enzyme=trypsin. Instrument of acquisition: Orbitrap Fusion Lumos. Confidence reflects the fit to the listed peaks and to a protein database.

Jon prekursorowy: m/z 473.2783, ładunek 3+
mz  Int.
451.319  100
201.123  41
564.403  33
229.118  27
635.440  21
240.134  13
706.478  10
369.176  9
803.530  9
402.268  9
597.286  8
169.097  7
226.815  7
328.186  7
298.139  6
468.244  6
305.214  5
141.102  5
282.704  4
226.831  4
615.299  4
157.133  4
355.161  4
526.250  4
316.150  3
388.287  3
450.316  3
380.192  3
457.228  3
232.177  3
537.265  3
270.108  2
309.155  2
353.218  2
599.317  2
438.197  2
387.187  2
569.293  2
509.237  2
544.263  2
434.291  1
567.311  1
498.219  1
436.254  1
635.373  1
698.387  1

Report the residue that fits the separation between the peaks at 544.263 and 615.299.
The observed gap, 71.036, agrees with the residue mass of alanine (A), 71.037.

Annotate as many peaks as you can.
y1 = 451.319 | a2 = 201.123 | y2 = 564.403 | b2 = 229.118 | y3 = 635.440 | internal APA = 240.134 | y4 = 706.478 | y5 = 803.530 | y5(2+) = 402.268 | b6-18 = 597.286 | internal AP = 169.097 | b3 = 328.186 | internal VES-18 = 298.139 | cleaved tag = 305.214 | internal AP-28 = 141.102 | y2(2+) = 282.704 | b6 = 615.299 | b5-18 = 526.250 | internal VES = 316.150 | b4 = 457.228 | internal PAAL = 353.218 | internal VESA = 387.187 | b5 = 544.263 | y1-17 = 434.291

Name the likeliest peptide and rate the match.
DLVESAPAALK(+304.21) - secure

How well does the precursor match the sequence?
-1.3 ppm, based on a calculated m/z of 473.2789.

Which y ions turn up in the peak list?
y1, y2, y3, y4 and y5.

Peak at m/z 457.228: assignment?
The peak at m/z 457.228 belongs to b4, i.e. the first 4 residues (DLVE), charge 1+.